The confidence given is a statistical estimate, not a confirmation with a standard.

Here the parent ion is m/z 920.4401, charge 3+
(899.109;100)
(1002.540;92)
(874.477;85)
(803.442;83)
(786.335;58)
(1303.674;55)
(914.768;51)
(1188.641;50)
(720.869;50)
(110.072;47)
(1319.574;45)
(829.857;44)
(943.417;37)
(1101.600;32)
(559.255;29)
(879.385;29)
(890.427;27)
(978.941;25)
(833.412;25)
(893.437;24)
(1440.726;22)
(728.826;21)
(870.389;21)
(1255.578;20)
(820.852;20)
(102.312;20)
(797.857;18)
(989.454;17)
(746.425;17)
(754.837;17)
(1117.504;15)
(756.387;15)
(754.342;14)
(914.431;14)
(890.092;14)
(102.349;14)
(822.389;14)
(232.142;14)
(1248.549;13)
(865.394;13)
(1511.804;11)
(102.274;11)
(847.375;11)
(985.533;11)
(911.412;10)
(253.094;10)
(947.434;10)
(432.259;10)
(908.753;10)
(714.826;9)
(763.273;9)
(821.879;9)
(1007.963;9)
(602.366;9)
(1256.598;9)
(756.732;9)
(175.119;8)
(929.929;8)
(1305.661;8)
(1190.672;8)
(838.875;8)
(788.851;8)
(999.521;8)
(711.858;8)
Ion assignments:
* 175.119 = y1
* 232.142 = y2
* 432.259 = y4
* 602.366 = y6
* 746.425 = y8
* 803.442 = y9
* 874.477 = y10
* 1002.540 = y11
* 1101.600 = y12
* 1188.641 = y13
* 1303.674 = y14
* 1440.726 = y15
* 720.869 = y15++
* 756.387 = y16++
* 763.273 = b6
* 989.454 = b8
* 1117.504 = b9
* 559.255 = b9++
* 1248.549 = b10
* 1319.574 = b11
* 728.826 = b12++
* 786.335 = b13++
* 829.857 = b14++
* 879.385 = b15++
* 943.417 = b16++
* 978.941 = b17++
* 711.858 = y15-H2O++
* 820.852 = b14-H2O++
* 870.389 = b15-H2O++
* 1255.578 = b24-H2O++
* 899.109 = parent-CH4SO+++
* 914.431 = parent-H2O+++
* 914.768 = parent-NH3+++
* 253.094 = int HD
* 110.072 = immonium H
Plausible peptides: {"M[+15.9949]DNDRDLLQMAHDSVQAGGSGLSIGR": "99%"}
Modifications: oxidation on M1
Mass error: +8.0 ppm
Bond coverage: 16 of 25
Protein: 2-amino-3,7-dideoxy-D-threo-hept-6-ulosonate synthase (C3Y92_17720, A0A4P6HNZ3)
Residues: 206-231
Order not shown by the fragments: M1-D6, G19-S20, G21-L22, S23-I24

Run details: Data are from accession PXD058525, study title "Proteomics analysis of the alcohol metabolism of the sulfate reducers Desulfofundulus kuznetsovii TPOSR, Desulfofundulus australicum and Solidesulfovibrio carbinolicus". The protease here was trypsin. Tandem mass spectra were obtained on Orbitrap Exploris 480 by means of HCD fragmentation.